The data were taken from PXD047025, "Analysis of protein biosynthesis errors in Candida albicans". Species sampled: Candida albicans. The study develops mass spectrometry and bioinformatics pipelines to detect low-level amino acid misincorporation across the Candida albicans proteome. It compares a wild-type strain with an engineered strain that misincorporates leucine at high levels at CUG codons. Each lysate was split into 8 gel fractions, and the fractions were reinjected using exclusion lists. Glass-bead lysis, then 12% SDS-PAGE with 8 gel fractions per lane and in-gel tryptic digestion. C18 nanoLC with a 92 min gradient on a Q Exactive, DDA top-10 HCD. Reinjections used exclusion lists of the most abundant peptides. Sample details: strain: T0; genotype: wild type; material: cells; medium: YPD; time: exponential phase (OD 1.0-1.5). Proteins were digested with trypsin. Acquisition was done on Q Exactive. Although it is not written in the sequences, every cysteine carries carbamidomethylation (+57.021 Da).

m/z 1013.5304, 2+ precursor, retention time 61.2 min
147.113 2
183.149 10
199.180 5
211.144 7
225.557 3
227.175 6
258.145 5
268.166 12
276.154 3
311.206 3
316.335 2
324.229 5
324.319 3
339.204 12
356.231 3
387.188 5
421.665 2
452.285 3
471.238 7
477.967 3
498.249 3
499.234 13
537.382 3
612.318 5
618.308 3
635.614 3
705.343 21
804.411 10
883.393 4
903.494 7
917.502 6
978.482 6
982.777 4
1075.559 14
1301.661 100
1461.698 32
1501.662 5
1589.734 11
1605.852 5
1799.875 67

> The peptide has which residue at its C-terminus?
Lysine, K.

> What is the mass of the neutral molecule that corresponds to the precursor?
M = (m/z − 1.00728) × 2 = 2025.046 Da.

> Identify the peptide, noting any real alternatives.
ILPLGACPEGTIVSNVEEK, probability 99%

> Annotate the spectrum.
{"147.113": "y1", "183.149": "internal LP-CO", "199.180": "a2", "211.144": "internal LP", "227.175": "b2", "258.145": "y2-H2O", "268.166": "internal PLG", "276.154": "y2", "324.229": "b3", "339.204": "internal PLGA", "387.188": "y3-H2O", "499.234": "internal PLGAC", "618.308": "y5", "705.343": "y6", "804.411": "y7", "917.502": "y8", "1075.559": "y10", "1301.661": "y12", "1461.698": "y13", "1589.734": "y15", "1799.875": "y17"}

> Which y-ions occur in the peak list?
y1, y2, y5, y6, y7, y8, y10, y12, y13, y15 and y17.

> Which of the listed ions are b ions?
b2 and b3.